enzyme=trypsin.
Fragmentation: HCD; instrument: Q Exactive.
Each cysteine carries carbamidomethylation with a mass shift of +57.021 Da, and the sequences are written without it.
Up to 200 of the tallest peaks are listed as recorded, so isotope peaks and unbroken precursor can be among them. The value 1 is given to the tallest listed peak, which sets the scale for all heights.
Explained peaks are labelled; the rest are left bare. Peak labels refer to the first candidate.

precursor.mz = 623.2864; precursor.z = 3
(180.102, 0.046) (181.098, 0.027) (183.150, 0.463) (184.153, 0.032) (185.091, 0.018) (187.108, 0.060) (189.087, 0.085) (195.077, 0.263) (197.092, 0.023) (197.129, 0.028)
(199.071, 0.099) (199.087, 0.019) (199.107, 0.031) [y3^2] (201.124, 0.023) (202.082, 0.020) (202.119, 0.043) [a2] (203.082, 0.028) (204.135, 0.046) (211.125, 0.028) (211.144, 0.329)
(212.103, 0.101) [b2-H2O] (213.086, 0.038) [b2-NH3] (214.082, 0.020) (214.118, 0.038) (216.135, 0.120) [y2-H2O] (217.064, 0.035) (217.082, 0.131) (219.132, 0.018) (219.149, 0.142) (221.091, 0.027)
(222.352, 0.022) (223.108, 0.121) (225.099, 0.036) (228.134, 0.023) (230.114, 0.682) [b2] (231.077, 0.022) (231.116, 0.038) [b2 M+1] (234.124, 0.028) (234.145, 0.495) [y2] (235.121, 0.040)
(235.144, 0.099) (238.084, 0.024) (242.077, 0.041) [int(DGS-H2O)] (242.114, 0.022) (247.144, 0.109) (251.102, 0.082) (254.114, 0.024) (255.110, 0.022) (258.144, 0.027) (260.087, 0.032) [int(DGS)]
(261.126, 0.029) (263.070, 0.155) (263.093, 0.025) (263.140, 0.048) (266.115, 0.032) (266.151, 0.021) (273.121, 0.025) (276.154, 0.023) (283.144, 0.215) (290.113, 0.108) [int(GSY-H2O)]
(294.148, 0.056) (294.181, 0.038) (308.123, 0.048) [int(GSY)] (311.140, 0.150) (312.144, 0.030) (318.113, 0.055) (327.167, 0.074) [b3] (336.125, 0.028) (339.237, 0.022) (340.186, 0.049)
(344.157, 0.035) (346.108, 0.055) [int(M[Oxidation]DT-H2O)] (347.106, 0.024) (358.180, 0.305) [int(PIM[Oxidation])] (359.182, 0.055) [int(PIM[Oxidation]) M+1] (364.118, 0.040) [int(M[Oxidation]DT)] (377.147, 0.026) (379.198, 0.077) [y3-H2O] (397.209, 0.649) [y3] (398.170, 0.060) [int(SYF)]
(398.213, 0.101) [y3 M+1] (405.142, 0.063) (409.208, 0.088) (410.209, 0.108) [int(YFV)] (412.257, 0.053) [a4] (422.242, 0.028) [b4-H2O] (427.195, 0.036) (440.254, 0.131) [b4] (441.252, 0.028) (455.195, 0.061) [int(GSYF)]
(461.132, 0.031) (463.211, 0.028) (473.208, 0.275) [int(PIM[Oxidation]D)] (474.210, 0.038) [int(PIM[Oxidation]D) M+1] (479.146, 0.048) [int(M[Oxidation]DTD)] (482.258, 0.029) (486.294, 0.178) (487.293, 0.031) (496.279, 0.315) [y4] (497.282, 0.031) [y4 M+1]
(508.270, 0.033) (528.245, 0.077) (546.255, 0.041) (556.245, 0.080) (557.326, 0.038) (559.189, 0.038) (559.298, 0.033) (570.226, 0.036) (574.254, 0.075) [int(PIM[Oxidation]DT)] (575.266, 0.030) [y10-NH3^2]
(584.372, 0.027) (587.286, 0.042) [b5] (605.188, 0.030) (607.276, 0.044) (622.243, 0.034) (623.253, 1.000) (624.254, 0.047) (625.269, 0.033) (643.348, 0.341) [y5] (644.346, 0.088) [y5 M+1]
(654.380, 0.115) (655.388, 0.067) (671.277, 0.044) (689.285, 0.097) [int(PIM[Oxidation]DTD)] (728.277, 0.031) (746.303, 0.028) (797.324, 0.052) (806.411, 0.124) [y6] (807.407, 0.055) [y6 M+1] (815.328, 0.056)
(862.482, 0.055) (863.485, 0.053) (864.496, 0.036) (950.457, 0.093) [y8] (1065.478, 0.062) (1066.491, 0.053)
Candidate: TQPIM[Oxidation]DTDGSYFVYSK (near certain)
Monoisotopic mass: 1866.8346 Da; Intensity explained: 44%; Backbone bonds with an ion: 10 of 15; Observed mass: 1866.837 Da; Cleavage: one end was not made by the enzyme; Order taken from the database: T1-Q2, D6-D8, G9-S10, S15-K16